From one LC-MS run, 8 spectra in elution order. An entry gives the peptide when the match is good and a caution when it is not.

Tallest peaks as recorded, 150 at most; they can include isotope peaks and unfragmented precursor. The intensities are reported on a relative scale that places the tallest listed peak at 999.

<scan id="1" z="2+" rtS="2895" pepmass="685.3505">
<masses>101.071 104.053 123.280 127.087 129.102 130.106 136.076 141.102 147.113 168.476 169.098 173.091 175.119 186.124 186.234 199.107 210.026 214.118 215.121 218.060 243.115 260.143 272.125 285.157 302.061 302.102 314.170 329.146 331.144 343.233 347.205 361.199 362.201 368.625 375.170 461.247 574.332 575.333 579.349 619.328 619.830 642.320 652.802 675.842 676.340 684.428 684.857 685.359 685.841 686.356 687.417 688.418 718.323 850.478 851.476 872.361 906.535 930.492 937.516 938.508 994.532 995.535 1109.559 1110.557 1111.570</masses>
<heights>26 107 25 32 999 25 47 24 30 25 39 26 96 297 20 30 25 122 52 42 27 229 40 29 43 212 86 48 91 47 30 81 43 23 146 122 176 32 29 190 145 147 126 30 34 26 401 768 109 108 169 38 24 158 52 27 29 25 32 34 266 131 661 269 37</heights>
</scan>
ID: MKDGSYIINTAR selected as M+1
Estimated confidence: 0.99
Marked peaks:
175.119,y1
347.205,y3
461.247,y4
574.332,y5
687.417,y6
850.478,y7
937.516,y8
994.532,y9
1109.559,y10
619.328,y11^2+
260.143,b2
375.170,b3
243.115,b2-NH3
675.842,precursor-H2O^2+
676.340,precursor-NH3^2+
173.091,internal TA
104.053,immonium M
136.076,immonium Y
575.333,y5 iso1
619.830,y11^2+ iso1
688.418,y6 iso1
851.476,y7 iso1
995.535,y9 iso1
1110.557,y10 iso1
1111.570,y10 iso2

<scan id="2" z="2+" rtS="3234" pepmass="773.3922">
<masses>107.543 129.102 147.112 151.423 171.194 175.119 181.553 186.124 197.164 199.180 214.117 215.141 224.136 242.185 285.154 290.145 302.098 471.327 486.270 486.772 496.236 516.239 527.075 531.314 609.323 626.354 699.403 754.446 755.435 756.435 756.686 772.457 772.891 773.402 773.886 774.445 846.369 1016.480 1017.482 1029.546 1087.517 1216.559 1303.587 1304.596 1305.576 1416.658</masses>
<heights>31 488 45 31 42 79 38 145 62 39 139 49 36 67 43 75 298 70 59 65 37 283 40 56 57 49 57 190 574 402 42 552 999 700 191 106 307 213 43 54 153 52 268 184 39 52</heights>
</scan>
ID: KISEAGIGC(+57.02)IPEDR selected as M+1
Estimated confidence: 0.99
Marked peaks:
175.119,y1
290.145,y2
516.239,y4
846.369,y7
1016.480,y9
1087.517,y10
1216.559,y11
1303.587,y12
242.185,b2
699.403,b7
1029.546,b10
772.891,precursor^2+
1017.482,y9 iso1
1304.596,y12 iso1

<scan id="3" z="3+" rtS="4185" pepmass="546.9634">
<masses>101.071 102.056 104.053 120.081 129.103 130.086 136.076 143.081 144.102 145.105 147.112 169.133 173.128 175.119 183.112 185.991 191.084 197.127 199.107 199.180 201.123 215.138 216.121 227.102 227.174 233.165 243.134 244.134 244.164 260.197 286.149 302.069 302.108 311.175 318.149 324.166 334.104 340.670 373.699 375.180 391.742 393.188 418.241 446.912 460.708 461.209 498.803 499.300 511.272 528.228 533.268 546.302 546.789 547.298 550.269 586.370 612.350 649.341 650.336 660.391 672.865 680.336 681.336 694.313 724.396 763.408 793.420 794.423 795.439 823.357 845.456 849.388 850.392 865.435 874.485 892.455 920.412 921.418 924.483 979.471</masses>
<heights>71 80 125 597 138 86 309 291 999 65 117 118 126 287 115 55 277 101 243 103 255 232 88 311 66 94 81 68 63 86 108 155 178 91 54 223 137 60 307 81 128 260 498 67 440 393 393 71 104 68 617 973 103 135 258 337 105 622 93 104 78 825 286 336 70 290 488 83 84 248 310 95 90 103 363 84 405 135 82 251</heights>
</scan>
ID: AVNHQVPVIFDSGVR selected as M+1
Estimated confidence: 0.99
Marked peaks:
175.119,y1
418.241,y4
533.268,y5
680.336,y6
340.670,y6^2+
793.420,y7
550.269,b5
649.341,b6
373.699,b7^2+
845.456,b8
874.485,y8-H2O
101.071,immonium Q
120.081,immonium F
681.336,y6 iso1
794.423,y7 iso1

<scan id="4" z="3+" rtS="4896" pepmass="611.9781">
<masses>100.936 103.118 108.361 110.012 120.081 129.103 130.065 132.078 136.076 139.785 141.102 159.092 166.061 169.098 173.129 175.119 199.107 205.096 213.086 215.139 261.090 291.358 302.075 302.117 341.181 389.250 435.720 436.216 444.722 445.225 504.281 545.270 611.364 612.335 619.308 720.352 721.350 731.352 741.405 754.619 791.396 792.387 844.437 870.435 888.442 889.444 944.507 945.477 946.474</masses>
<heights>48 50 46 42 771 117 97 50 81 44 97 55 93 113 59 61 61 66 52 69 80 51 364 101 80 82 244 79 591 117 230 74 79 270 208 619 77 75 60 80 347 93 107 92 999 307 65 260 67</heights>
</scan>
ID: FGPDKWLTPATDDTLR selected as M+1
Estimated confidence: 0.99
Marked peaks:
175.119,y1
389.250,y3
504.281,y4
619.308,y5
720.352,y6
791.396,y7
888.442,y8
444.722,y8^2+
205.096,b2
545.270,b5
731.352,b6
844.437,b7
945.477,b8
870.435,y8-H2O
435.720,y8-H2O^2+
436.216,y8-NH3^2+
141.102,internal PA-CO
169.098,internal PA
199.107,internal TP
213.086,internal PD
215.139,internal LT
341.181,internal PDK
120.081,immonium F
159.092,immonium W
445.225,y8^2+ iso1
721.350,y6 iso1
889.444,y8 iso1
946.474,b8 iso1

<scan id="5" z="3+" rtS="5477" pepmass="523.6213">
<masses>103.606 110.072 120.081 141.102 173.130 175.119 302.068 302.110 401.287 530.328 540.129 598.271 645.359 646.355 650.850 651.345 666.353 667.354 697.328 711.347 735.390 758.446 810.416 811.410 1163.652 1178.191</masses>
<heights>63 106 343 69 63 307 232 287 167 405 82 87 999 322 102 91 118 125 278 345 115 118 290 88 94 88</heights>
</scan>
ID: VPAHYELIDEIIR selected as M+1
Estimated confidence: 0.99
Marked peaks:
175.119,y1
401.287,y3
530.328,y4
645.359,y5
758.446,y6
1163.652,y9
650.850,y10^2+
697.328,b6
810.416,b7
711.347,internal PAHYEL
110.072,immonium H

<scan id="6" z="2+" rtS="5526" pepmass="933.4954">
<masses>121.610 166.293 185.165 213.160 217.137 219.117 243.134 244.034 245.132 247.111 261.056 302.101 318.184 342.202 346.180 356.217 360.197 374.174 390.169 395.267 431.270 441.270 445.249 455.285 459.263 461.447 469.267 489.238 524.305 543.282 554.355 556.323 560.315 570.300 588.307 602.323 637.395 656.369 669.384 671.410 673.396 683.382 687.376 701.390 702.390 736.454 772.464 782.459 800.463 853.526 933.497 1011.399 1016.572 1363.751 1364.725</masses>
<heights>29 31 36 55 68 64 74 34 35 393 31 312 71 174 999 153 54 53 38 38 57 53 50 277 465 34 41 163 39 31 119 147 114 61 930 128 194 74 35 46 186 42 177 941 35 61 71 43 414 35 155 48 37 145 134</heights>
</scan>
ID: not identified

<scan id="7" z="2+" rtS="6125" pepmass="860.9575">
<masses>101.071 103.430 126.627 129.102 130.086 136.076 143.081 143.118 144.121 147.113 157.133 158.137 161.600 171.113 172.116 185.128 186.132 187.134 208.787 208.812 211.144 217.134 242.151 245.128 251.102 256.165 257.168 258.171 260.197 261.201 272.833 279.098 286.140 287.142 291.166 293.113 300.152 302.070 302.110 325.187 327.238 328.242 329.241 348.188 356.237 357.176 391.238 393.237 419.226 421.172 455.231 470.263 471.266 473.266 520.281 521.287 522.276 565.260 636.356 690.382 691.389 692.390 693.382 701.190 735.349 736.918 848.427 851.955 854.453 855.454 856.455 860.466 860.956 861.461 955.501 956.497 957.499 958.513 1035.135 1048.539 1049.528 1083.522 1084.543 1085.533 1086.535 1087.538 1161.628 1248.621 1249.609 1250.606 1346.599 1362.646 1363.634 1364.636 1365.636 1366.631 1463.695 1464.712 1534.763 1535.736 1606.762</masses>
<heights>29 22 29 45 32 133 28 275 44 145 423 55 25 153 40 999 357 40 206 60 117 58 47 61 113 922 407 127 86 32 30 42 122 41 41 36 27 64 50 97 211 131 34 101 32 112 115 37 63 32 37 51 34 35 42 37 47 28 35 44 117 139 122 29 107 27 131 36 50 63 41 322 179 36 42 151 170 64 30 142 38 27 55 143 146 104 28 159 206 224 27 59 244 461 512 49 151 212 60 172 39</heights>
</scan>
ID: FPLNSLTVLC(+57.02)GVAGSGK selected as M+1
Estimated confidence: 0.75
Close rivals: FPLN(+0.98)SLTVLC(+57.02)GVAGSGK (confidence 0.15)
The 1 Da shift has two readings: isotope or deamidation.
Marked peaks for the leading candidate:
147.113,y1
291.166,y3
348.188,y4
419.226,y5
735.349,y8
848.427,y9
1048.539,y11
1161.628,y12
245.128,b2
129.102,y1-H2O
130.086,y1-NH3
455.231,b4-NH3
855.454,b8-NH3
217.134,a2
851.955,precursor-NH3^2+
856.455,b8-NH3 iso1

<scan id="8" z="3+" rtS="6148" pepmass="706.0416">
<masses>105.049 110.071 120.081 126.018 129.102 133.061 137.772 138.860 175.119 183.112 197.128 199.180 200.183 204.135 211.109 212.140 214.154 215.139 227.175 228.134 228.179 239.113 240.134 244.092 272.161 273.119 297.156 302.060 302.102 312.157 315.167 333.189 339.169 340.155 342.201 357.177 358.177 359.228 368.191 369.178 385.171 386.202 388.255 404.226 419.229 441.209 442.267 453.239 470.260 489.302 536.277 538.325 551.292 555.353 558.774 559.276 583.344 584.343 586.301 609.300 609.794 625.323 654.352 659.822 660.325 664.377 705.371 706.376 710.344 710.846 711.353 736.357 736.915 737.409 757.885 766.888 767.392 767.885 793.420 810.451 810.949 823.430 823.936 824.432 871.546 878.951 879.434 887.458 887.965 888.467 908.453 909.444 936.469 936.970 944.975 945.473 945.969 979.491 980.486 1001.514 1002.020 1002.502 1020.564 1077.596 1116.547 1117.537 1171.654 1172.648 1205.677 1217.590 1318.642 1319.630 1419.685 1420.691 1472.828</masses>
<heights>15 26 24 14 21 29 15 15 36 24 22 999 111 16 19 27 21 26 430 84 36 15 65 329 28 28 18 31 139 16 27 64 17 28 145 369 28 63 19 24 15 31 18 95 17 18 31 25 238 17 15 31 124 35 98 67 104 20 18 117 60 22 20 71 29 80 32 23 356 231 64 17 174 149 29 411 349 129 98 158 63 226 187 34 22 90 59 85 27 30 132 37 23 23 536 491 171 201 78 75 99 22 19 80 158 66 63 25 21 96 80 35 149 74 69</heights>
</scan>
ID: LLDQLITTTHADELFASAR selected as M+1
Estimated confidence: 0.99
Marked peaks:
175.119,y1
333.189,y3
404.226,y4
551.292,y5
664.377,y6
793.420,y7
908.453,y8
979.491,y9
1116.547,y10
558.774,y10^2+
1217.590,y11
609.300,y11^2+
1318.642,y12
659.822,y12^2+
1419.685,y13
710.344,y13^2+
766.888,y14^2+
823.430,y15^2+
887.458,y16^2+
944.975,y17^2+
1001.514,y18^2+
227.175,b2
342.201,b3
470.260,b4
583.344,b5
757.885,y14-H2O^2+
878.951,y16-NH3^2+
936.469,y17-NH3^2+
453.239,b4-NH3
199.180,a2
442.267,a4
555.353,a5
197.128,internal IT-H2O
215.139,internal IT
239.113,internal TH
244.092,internal DQ
357.177,internal LDQ
419.229,internal LFAS
441.209,internal TTTH
110.071,immonium H
120.081,immonium F
200.183,a2 iso1
228.179,b2 iso1
358.177,internal LDQ iso1
559.276,y10^2+ iso1
584.343,b5 iso1
660.325,y12^2+ iso1
710.846,y13^2+ iso1
711.353,y13^2+ iso2
767.392,y14^2+ iso1
823.936,y15^2+ iso1
824.432,y15^2+ iso2
887.965,y16^2+ iso1
888.467,y16^2+ iso2
936.970,y17-NH3^2+ iso1
945.473,y17^2+ iso1
945.969,y17^2+ iso2
980.486,y9 iso1
1002.020,y18^2+ iso1
1420.691,y13 iso1

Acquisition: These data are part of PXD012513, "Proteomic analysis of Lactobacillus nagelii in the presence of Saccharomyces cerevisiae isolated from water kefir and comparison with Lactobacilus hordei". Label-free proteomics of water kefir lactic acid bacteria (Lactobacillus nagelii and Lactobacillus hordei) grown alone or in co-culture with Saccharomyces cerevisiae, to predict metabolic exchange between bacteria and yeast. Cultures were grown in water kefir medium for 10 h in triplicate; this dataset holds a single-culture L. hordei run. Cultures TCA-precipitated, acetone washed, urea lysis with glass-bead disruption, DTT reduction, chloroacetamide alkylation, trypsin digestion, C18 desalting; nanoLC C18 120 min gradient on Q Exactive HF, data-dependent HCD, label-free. The proteins had been digested by trypsin. The mass spectrometer used was Q Exactive HF, with HCD as the fragmentation method.